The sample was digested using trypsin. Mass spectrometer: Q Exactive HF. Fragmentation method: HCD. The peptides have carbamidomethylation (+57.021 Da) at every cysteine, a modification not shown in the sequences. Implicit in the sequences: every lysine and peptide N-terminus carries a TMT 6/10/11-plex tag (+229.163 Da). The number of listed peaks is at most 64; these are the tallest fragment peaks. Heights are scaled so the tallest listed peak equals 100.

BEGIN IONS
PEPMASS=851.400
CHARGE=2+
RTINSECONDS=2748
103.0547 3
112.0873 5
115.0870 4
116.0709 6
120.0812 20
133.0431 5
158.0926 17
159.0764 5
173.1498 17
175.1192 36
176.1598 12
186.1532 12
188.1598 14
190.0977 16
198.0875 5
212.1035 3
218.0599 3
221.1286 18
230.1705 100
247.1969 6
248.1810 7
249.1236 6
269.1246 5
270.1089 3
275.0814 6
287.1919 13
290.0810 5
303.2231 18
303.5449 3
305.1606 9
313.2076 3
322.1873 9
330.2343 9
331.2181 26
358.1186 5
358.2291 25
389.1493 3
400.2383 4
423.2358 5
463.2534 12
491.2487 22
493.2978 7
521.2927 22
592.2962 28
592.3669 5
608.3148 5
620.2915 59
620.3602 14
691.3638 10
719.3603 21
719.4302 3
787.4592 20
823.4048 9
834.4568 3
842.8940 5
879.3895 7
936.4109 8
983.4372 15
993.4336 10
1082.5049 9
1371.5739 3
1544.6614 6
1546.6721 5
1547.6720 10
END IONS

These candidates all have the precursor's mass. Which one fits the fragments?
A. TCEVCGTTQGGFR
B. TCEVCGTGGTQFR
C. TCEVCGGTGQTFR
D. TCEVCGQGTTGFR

It is C, TCEVCGGTGQTFR. Matched b and y ions stand at 12 for A, 13 for B, 15 for C and 12 for D.

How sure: secure, 99%
Ion assignments: cleaved tag (230.1705), b3 (620.2915), y1 (175.1192), a3 (592.2962), b1 (331.2181), b2 (491.2487), b4 (719.3603), immonium F (120.0812), a1 (303.2231), internal-TF-CO (221.1286), y1-NH3 (158.0926), y9 (983.4372), a2 (463.2534), a4 (691.3638), b7 (993.4336), y8 (823.4048), y2-NH3 (305.1606), y2 (322.1873), y10 (1082.5049), b6 (936.4109), b5 (879.3895), internal-CGG (275.0814), internal-TF (249.1236), internal-CE (290.0810), immonium C(cam) (133.0431), internal-GT (159.0764), immonium R-NH3 (112.0873), y3 (423.2358), y5 (608.3148), internal-CEV (389.1493), internal-CG (218.0599), y12 (1371.5739)